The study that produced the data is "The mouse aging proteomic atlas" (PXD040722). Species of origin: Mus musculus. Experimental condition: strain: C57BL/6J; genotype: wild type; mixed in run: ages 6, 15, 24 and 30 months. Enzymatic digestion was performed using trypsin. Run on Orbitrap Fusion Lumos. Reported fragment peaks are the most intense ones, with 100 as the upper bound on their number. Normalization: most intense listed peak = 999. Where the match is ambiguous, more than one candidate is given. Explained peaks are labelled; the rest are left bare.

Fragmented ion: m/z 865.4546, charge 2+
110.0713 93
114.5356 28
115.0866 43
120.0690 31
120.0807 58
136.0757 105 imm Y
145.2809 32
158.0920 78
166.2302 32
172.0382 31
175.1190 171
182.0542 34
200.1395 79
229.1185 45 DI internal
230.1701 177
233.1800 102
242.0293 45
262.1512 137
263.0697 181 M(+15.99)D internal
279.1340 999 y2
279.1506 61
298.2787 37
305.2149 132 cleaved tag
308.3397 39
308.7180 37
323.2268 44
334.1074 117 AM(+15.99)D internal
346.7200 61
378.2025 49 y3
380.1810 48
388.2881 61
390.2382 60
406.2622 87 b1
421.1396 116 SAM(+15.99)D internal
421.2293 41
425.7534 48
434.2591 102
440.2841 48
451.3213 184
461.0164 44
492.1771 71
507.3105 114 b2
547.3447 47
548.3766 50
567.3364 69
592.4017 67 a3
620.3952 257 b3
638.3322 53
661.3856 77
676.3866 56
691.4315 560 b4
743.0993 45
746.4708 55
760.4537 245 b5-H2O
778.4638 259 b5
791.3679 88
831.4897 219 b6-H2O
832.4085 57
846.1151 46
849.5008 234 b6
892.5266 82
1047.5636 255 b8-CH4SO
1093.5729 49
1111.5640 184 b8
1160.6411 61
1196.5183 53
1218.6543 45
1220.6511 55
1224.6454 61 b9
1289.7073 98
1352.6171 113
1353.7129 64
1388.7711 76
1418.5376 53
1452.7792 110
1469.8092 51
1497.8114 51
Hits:
1) (+304.21)-TTLASAM(+15.99)DIQVPY, probability 0.99
Modified residues: a TMTpro tag on the N-terminus and oxidation on M7; Bonds covered: 10 of 12; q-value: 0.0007